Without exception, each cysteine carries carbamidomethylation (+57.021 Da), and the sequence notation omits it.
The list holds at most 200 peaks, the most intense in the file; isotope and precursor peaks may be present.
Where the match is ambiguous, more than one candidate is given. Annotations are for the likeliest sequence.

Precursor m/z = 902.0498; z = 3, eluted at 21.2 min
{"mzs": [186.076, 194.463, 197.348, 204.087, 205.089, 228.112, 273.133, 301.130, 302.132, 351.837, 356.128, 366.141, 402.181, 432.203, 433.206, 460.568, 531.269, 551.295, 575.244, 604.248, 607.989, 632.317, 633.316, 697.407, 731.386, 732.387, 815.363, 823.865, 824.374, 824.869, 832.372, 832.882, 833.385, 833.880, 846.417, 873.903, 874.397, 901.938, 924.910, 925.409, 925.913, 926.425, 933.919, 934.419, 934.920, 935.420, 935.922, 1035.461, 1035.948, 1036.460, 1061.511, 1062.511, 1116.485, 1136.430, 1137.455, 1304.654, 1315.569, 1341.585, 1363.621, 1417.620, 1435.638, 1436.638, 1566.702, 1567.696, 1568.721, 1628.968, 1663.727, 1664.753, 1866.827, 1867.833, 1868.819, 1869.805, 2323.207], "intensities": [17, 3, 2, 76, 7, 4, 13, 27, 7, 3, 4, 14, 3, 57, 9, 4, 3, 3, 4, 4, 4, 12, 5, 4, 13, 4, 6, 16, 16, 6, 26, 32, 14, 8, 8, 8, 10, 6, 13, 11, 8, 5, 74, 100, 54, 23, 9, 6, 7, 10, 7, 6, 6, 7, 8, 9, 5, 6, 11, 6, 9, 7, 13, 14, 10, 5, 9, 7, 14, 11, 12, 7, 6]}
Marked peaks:
- y_3 +PCR, 432.203
- y_4 +V, 531.269
- y_5 +T, 632.317
- y_6 +V, 731.386
- y_7 +D, 846.417
- y_9 +SQ, 1061.511
- y_12 +TNS, 1363.621
- b_2 +HY, 301.130
- b_3 +T, 402.181
- a_2, 273.133
- HexNAc-H2O, 186.076
- HexNAc, 204.087
- HexHexNAc, 366.141
- Y0++, 832.372
- Y1++, 933.919
- Y2++, 1035.461
- Y3++, 1116.485
- Y0, 1663.727
- Y1, 1866.827
- HexNAc isotope, 205.089
- b_2 isotope, 302.132
- y_3 isotope, 433.206
- y_5 isotope, 633.316
- y_6 isotope, 732.387
- Y1++ isotope, 934.419
- Y1++ 2nd isotope, 934.920
- Y1++ 3rd isotope, 935.420
- y_9 isotope, 1062.511
- Y1 isotope, 1867.833
Call: HYTNSSQDVTVPCR carrying about 1038 Da of N-glycan of unsettled composition, taking the precursor as the M+2 isotope peak 0.90

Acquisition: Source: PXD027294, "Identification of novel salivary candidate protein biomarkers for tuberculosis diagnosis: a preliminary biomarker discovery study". Sample: Homo sapiens. Sample details: material: saliva. The proteins were cleaved with trypsin. Data were collected with HCD fragmentation on Q Exactive.